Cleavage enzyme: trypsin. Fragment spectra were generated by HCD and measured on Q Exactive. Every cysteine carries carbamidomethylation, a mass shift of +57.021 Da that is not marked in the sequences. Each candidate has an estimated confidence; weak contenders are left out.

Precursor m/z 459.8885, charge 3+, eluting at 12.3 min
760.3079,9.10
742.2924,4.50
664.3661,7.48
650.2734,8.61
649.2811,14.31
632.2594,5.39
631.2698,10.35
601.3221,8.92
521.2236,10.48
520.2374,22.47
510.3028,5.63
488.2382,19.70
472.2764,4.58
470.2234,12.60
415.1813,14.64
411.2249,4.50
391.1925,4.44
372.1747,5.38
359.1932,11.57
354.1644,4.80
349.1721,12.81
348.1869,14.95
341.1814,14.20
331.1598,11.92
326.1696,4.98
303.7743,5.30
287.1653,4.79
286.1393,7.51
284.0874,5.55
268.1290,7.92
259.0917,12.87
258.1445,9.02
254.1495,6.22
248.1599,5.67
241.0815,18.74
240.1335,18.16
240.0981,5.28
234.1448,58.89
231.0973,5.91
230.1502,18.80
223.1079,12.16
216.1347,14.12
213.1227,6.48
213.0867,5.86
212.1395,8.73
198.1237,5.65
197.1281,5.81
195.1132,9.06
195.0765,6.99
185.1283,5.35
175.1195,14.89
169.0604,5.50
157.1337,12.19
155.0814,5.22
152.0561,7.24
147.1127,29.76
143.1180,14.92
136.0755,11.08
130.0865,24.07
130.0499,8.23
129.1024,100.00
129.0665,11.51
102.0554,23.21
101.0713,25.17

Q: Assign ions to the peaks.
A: 147.1127 -> y(1) +K, 234.1448 -> y(2) +S, 348.1869 -> y(3) +N, 520.2374 -> y(5) +GD, 649.2811 -> y(6) +E, 230.1502 -> b(2) +TK, 359.1932 -> b(3) +E, 488.2382 -> b(4) +E, 601.3221 -> b(5) +L, 129.1024 -> y(1)-H2O, 130.0865 -> y(1)-NH3, 216.1347 -> y(2)-H2O, 331.1598 -> y(3)-NH3, 223.1079 -> y(4)-H2O++, 631.2698 -> y(6)-H2O, 632.2594 -> y(6)-NH3, 760.3079 -> y(7)-NH3, 212.1395 -> b(2)-H2O, 213.1227 -> b(2)-NH3, 341.1814 -> b(3)-H2O, 470.2234 -> b(4)-H2O, 231.0973 -> internal-EE-CO, 240.1335 -> internal-KE-H2O, 241.0815 -> internal-EE-H2O, 258.1445 -> internal-KE, 259.0917 -> internal-EE, 354.1644 -> internal-EEL-H2O, 372.1747 -> internal-EEL, 101.0713 -> Q immonium, 102.0554 -> E immonium

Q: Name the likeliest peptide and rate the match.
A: TKEELQEGDNSK (0.99)